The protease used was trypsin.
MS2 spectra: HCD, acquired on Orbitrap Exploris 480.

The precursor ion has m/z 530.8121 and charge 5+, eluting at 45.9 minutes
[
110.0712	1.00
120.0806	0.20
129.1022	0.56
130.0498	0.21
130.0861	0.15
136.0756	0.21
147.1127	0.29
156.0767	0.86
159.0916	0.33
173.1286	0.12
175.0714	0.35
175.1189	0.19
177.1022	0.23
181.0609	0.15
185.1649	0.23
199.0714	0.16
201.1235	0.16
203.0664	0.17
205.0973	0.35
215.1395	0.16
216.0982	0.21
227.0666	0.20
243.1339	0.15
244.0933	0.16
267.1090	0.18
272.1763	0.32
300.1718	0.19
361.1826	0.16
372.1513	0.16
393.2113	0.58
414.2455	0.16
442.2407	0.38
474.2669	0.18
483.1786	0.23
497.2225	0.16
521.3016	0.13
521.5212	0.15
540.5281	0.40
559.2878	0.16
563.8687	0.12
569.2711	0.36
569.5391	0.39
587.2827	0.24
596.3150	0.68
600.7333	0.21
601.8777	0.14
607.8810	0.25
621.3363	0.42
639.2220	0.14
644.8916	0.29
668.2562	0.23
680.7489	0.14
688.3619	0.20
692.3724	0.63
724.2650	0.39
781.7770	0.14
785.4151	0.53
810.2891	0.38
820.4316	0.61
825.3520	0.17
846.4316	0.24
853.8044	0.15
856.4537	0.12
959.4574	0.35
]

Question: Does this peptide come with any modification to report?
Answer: Yes, the peptide has carbamidomethylation on C13 and carbamidomethylation on C20.

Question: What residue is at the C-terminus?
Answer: It is histidine (H).

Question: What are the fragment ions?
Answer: 156.0767 = y1 +H, 668.2562 = y5, 600.7333 = y9²⁺, 680.7489 = y10²⁺ +C[Carbamidomethyl], 724.2650 = y11²⁺ +S, 483.1786 = y11³⁺, 781.7770 = y12²⁺ +D, 521.5212 = y12³⁺, 810.2891 = y13²⁺ +G, 540.5281 = y13³⁺, 853.8044 = y14²⁺ +S, 569.5391 = y14³⁺, 607.8810 = y15³⁺ +D, 300.1718 = b2 +WL, 587.2827 = b5 +EGT, 267.1090 = y2-NH3, 569.2711 = b5-H2O, 272.1763 = a2, 559.2878 = a5, 110.0712 = immonium H, 159.0916 = immonium W

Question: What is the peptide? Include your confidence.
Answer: WLEGTLEDSGDSC[Carbamidomethyl]HEHEHSC[Carbamidomethyl]QH
Reliability: 0.99

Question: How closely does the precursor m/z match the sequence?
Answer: A theoretical m/z of 530.8122 puts the error at -0.1 ppm.

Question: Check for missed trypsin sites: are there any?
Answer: The peptide contains none.